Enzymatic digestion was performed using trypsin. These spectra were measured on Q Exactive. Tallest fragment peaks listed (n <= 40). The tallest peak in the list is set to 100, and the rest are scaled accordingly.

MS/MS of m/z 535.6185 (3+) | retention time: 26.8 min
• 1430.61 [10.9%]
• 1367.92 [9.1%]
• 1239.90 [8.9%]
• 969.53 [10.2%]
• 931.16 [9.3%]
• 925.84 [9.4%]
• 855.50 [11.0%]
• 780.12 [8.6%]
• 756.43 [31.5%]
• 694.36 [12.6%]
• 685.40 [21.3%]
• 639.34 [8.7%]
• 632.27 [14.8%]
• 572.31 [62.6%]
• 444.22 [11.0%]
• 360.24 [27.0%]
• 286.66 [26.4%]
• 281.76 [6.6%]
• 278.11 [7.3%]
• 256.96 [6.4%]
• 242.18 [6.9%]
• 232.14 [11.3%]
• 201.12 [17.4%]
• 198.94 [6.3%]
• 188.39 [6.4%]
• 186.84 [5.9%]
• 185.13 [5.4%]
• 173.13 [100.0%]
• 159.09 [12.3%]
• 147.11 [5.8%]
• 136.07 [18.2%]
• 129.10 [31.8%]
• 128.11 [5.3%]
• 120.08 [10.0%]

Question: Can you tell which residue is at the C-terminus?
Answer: Lysine (K).

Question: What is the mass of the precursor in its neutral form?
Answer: By the relation M = (m/z − 1.00728) × 3, M is 1603.834 Da.

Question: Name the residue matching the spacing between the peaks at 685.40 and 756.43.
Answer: The interval measures 71.03 and matches alanine (A), residue mass 71.04.

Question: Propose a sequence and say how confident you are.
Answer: TVQGSYNVALPDGRK [0.99]

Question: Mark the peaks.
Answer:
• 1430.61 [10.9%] [none]
• 1367.92 [9.1%] [none]
• 1239.90 [8.9%] [none]
• 969.53 [10.2%] [none]
• 931.16 [9.3%] [none]
• 925.84 [9.4%] [none]
• 855.50 [11.0%] [y8]
• 780.12 [8.6%] [none]
• 756.43 [31.5%] [y7]
• 694.36 [12.6%] [y13-NH3++]
• 685.40 [21.3%] [y6]
• 639.34 [8.7%] [none]
• 632.27 [14.8%] [none]
• 572.31 [62.6%] [y5]
• 444.22 [11.0%] [none]
• 360.24 [27.0%] [y3]
• 286.66 [26.4%] [y5++]
• 281.76 [6.6%] [none]
• 278.11 [7.3%] [internal YN]
• 256.96 [6.4%] [none]
• 242.18 [6.9%] [none]
• 232.14 [11.3%] [none]
• 201.12 [17.4%] [b2]
• 198.94 [6.3%] [none]
• 188.39 [6.4%] [none]
• 186.84 [5.9%] [none]
• 185.13 [5.4%] [internal AL]
• 173.13 [100.0%] [a2]
• 159.09 [12.3%] [none]
• 147.11 [5.8%] [y1]
• 136.07 [18.2%] [imm Y]
• 129.10 [31.8%] [y1-H2O]
• 128.11 [5.3%] [none]
• 120.08 [10.0%] [none]

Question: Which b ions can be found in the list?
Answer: b2.